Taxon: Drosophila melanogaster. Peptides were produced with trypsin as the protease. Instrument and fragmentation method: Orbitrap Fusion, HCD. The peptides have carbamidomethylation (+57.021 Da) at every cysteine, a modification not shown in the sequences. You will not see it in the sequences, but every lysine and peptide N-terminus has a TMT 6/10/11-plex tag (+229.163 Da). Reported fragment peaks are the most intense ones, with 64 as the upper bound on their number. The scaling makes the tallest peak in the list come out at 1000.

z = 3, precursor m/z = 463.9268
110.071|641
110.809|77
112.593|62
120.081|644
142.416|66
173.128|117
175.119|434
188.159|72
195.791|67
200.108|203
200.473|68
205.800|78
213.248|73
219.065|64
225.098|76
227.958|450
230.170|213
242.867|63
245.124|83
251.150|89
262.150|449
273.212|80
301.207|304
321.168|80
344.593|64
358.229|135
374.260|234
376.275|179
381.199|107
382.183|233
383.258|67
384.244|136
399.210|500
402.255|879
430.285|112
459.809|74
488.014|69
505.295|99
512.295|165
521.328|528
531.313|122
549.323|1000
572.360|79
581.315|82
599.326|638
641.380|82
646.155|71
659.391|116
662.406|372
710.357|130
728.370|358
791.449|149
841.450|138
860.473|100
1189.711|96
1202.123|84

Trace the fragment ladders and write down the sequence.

The precursor has m/z 463.9268 and charge 3+, which gives a neutral mass of 1388.759 Da.

The y-ion series, read from the C-terminus, with a start of 19.018 (water plus a proton):
y1 175.119: +156.101 = R
y2 262.150: +87.031 = S
y3 399.210: +137.060 = H
y4 512.295: +113.085 = L/I
y5 599.326: +87.031 = S
y6 728.370: +129.044 = E
y7 841.450: +113.080 = L/I
What remains between the final y ion and the whole peptide (MH+)? 548.32 = perhaps R + Y, after taking off the terminal +229.16 (order unknown)

In the b series, reading runs from the N-terminus and begins at a proton (1.007):
b1 301.207: +300.200 = A with the terminal +229.16
b2 402.255: +101.048 = T
b3 549.323: +147.068 = F
b4 662.406: +113.083 = L/I
b5 791.449: +129.043 = E

The matching sequence is ATFLESLHSR, which has a calculated mass of 1388.762 Da. Caveat: nothing in these steps tells L from I.

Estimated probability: 0.99
Annotated peaks:
mz,ion
110.071,imm. H
120.081,imm. F
175.119,y1
200.108,y3^2+
225.098,internal HS
230.170,cleaved tag
245.124,y2-NH3
251.150,internal LH
262.150,y2
273.212,a1
301.207,b1
374.260,a2
381.199,y3-H2O
382.183,y3-NH3
384.244,b2-H2O
399.210,y3
402.255,b2
512.295,y4
521.328,a3
531.313,b3-H2O
549.323,b3
581.315,y5-H2O
599.326,y5
662.406,b4
710.357,y6-H2O
728.370,y6
791.449,b5
841.450,y7
860.473,b6-H2O